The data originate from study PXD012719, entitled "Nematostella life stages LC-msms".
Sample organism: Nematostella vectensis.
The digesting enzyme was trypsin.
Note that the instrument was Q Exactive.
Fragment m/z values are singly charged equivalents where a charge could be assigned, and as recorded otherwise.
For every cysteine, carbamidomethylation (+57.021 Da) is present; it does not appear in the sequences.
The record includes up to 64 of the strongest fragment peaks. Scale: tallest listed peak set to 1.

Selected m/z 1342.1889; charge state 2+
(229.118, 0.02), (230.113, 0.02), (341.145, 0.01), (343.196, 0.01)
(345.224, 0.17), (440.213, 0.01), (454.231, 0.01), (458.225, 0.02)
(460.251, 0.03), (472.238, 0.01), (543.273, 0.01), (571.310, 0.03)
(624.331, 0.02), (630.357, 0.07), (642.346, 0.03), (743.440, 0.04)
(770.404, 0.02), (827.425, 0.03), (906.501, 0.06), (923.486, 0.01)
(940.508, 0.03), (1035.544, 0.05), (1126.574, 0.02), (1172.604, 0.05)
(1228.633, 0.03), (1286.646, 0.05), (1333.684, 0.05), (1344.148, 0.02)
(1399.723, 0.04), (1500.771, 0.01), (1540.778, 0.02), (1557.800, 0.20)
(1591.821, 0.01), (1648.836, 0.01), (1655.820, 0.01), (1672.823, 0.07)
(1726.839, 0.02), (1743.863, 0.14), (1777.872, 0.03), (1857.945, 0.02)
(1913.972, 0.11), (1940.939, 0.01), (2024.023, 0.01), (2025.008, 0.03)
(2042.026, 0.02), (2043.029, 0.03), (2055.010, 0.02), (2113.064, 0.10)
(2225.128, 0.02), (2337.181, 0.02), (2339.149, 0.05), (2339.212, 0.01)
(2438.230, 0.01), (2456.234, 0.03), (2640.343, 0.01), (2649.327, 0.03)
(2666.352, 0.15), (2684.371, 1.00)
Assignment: VETQLAQGIADGTLNHEYLGIDGLR
Confidence: very strong, 99%
Formula: C116H187N33O40
Mass error: +0.7 ppm
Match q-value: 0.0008
Protein match: Aspartate aminotransferase (NEMVEDRAFT_v1g246662, A7SPW2)
Position in protein: 57-81
Annotated peaks:
- y14, 1557.800
- y3, 345.224
- y16, 1743.863
- y18, 1913.972
- y20, 2113.064
- y6, 630.357
- y15, 1672.823
- y8, 906.501
- y11, 1286.646
- y10, 1172.604
- b22, 2339.149
- prec-NH3(2+), 1333.684
- y9, 1035.544
- y7, 743.440
- y12, 1399.723
- b9, 940.508
- b8, 827.425
- y19 isotope, 2043.029
- b5, 571.310
- b6, 642.346
- y19-NH3, 2025.008
- y4, 460.251
- b17, 1777.872
- b7, 770.404
- y14-NH3, 1540.778
- b11, 1126.574
- b2, 229.118
- int TQ, 230.113
- b6-H2O, 624.331
- b4, 458.225
- y19, 2042.026
- y16-NH3, 1726.839
- y22-NH3, 2337.181
- b18, 1940.939
- y13, 1500.771
- b16, 1648.836
- int TQL, 343.196
- y23-NH3, 2438.230
- int ETQL, 472.238
- b4-H2O, 440.213
- y19-H2O, 2024.023
- b9-NH3, 923.486